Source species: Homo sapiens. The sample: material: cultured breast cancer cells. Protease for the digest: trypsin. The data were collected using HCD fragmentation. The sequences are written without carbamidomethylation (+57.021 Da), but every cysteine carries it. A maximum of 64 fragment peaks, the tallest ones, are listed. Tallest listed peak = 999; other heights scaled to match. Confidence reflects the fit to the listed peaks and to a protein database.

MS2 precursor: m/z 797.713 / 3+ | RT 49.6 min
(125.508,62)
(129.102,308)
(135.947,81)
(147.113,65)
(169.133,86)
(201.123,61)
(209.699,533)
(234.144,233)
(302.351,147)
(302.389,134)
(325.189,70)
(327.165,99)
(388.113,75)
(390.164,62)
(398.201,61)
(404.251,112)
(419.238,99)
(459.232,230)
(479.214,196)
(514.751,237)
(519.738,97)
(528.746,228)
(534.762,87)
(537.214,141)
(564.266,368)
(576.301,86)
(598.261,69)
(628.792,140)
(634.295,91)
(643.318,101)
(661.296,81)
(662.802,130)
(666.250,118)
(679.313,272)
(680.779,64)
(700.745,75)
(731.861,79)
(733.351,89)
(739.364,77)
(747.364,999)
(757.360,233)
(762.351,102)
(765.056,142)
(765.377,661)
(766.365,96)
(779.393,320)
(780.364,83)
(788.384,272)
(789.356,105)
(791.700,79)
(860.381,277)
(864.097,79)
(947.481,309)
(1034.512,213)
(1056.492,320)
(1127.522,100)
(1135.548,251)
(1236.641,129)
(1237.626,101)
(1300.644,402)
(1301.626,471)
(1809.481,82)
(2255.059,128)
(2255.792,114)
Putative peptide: RQSSPSCGPVAETSSIGNGDGISK (99%)
Molecular formula: C95H159N31O39S
Calculated mass: 2390.1132 Da
Share of listed intensity explained: 40%
Protein's organism: Homo sapiens
Precursor neutral mass: 2390.117 Da
Order not shown by the fragments: R1-S4, P5-S6, C7-P9, S15-I16, G17-N18, G19-D20, G21-I22
Peak annotations:
* 747.364 = y8
* 564.266 = b11++
* 1056.492 = b10
* 947.481 = y10
* 129.102 = y1-H2O
* 679.313 = b13++
* 234.144 = y2
* 459.232 = b4
* 528.746 = b10++
* 1034.512 = y11
* 479.214 = b9++
* 628.792 = b12++
* 404.251 = y4
* 643.318 = b6
* 1127.522 = b11
* 519.738 = b10-H2O++
* 576.301 = y6
* 325.189 = GPVA internal
* 147.113 = y1
* 201.123 = SI internal